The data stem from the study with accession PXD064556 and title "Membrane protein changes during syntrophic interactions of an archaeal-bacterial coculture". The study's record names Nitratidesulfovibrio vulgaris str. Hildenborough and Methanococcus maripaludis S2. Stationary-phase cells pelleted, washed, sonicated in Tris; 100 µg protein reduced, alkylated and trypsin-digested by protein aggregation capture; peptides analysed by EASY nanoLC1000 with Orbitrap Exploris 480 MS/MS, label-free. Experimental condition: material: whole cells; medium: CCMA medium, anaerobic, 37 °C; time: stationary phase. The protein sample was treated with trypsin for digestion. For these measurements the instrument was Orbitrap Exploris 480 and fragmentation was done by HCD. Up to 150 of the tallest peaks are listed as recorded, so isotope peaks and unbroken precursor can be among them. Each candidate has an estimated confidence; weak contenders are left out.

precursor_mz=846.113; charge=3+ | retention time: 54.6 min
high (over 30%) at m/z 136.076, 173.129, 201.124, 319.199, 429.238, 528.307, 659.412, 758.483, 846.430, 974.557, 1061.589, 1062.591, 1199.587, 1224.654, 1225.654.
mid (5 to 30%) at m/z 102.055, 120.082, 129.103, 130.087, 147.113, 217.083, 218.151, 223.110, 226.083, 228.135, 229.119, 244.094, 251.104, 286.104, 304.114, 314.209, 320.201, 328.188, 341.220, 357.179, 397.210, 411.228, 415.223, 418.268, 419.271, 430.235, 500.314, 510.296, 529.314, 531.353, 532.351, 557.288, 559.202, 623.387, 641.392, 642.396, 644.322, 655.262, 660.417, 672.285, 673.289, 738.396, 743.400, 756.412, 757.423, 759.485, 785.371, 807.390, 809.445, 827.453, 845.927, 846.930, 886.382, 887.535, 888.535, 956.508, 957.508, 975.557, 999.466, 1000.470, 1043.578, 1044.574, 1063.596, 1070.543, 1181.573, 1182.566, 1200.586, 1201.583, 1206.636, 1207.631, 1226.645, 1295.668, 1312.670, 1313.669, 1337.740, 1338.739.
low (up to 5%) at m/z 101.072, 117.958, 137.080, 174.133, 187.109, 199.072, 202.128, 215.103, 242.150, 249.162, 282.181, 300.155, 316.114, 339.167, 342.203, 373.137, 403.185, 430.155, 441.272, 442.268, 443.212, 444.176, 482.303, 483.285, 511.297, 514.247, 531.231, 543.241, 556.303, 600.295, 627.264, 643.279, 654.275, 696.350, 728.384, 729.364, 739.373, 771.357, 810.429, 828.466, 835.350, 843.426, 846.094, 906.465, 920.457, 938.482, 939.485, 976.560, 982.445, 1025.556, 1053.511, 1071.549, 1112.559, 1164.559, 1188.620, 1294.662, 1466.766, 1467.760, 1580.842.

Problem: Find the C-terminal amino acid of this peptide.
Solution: That is lysine (K).

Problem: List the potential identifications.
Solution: SLLDVLDAENELYSSEVQLVTAK
Reliability: 99%

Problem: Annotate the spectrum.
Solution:
m/z 101.072: immonium Q
m/z 102.055: immonium E
m/z 129.103: y1-18
m/z 130.087: y1-17
m/z 136.076: immonium Y
m/z 137.080: immonium Y M+1
m/z 147.113: y1
m/z 173.129: a2
m/z 174.133: a2 M+1
m/z 187.109: int(DV-28)
m/z 199.072: int(SE-18)
m/z 201.124: b2
m/z 202.128: b2 M+1
m/z 215.103: int(DV)
m/z 217.083: int(SE)
m/z 218.151: y2
m/z 223.110: int(YS-28)
m/z 226.083: int(EN-18)
m/z 228.135: int(VQ)
m/z 229.119: int(LD)
m/z 242.150: int(QL)
m/z 244.094: int(EN)
m/z 251.104: int(YS)
m/z 286.104: int(SSE-18)
m/z 300.155: int(LDA)
m/z 304.114: int(SSE)
m/z 314.209: b3
m/z 316.114: int(DAE)
m/z 319.199: y3
m/z 320.201: y3 M+1
m/z 328.188: int(LDV)
m/z 339.167: int(NEL-18)
m/z 341.220: int(VQL)
m/z 342.203: int(LLD)
m/z 357.179: int(NEL)
m/z 373.137: int(ENE)
m/z 403.185: int(SSEV)
m/z 411.228: b4-18
m/z 418.268: y4
m/z 419.271: y4 M+1
m/z 429.238: b4
m/z 441.272: int(LLDV)
m/z 442.268: int(QLVT)
m/z 444.176: int(AENE)
m/z 500.314: a5
m/z 510.296: b5-18
m/z 511.297: b5-18 M+1
m/z 528.307: b5
m/z 529.314: b5 M+1
m/z 531.353: y5
m/z 532.351: y5 M+1
m/z 641.392: b6
m/z 642.396: b6 M+1
m/z 659.412: y6
m/z 660.417: y6 M+1
m/z 756.412: b7
m/z 758.483: y7
m/z 759.485: y7 M+1
m/z 809.445: b8-18
m/z 827.453: b8
m/z 938.482: b9-18
m/z 939.485: b9-18 M+1
m/z 974.557: y9
m/z 975.557: y9 M+1
m/z 976.560: y9 M+2
m/z 1043.578: y10-18
m/z 1044.574: y10-18 M+1
m/z 1053.511: b10-17
m/z 1061.589: y10
m/z 1062.591: y10 M+1
m/z 1063.596: y10 M+2
m/z 1070.543: b10
m/z 1071.549: b10 M+1
m/z 1181.573: b11-18
m/z 1182.566: b11-17
m/z 1199.587: b11
m/z 1200.586: b11 M+1
m/z 1201.583: b11 M+2
m/z 1206.636: y11-18
m/z 1207.631: y11-18 M+1
m/z 1224.654: y11
m/z 1225.654: y11 M+1
m/z 1294.662: b12-18
m/z 1295.668: b12-18 M+1
m/z 1312.670: b12
m/z 1313.669: b12 M+1
m/z 1337.740: y12
m/z 1338.739: y12 M+1

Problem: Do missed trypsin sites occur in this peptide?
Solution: Count: 0.

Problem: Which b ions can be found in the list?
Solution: b2, b3, b4, b5, b6, b7, b8, b10, b11 and b12.